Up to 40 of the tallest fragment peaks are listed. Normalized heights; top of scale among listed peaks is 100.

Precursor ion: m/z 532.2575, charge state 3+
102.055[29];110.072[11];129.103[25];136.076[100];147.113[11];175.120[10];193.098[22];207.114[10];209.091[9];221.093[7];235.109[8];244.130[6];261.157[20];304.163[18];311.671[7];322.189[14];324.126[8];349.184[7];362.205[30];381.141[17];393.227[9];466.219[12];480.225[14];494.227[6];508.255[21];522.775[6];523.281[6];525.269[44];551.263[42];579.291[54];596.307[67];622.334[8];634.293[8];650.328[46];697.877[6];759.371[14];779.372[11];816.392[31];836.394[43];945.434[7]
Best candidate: AIHADAAEGYAYTNK
Probability correct: 99%
Elemental formula: C70H103N19O24 | Error: +5.2 ppm | Explained intensity: 79% | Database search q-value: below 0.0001 | Protein match: NADP-dependent malic enzyme-related protein (DVU_0414, Q72F04) | Location: 49-63 | Neutral mass: 1593.751 Da | Order not fixed by the main ion series: A1-H3
Peak assignments:
102.055[29] <immonium E>;110.072[11] <immonium H>;129.103[25] <y1-H2O+>;136.076[100] <immonium Y>;147.113[11] <y1+>;175.120[10] <none>;193.098[22] <internal GY-CO>;207.114[10] <internal YA-CO>;209.091[9] <none>;221.093[7] <internal GY>;235.109[8] <internal YA>;244.130[6] <y2-NH3+>;261.157[20] <y2+>;304.163[18] <none>;311.671[7] <none>;322.189[14] <b3+>;324.126[8] <none>;349.184[7] <none>;362.205[30] <y3+>;381.141[17] <none>;393.227[9] <b4+>;466.219[12] <none>;480.225[14] <none>;494.227[6] <none>;508.255[21] <b5+>;522.775[6] <none>;523.281[6] <none>;525.269[44] <y4+>;551.263[42] <none>;579.291[54] <b6+>;596.307[67] <y5+>;622.334[8] <a7+>;634.293[8] <none>;650.328[46] <b7+>;697.877[6] <none>;759.371[14] <y6+>;779.372[11] <b8+>;816.392[31] <y7+>;836.394[43] <b9+>;945.434[7] <y8+>

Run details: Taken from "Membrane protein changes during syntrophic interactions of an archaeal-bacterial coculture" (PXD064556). The study's record names Nitratidesulfovibrio vulgaris str. Hildenborough and Methanococcus maripaludis S2. Sample conditions: material: whole cells; medium: CCMA medium, anaerobic, 37 °C; time: stationary phase. The peptides come from proteins digested with trypsin. Run on Orbitrap Exploris 480, fragmented with HCD.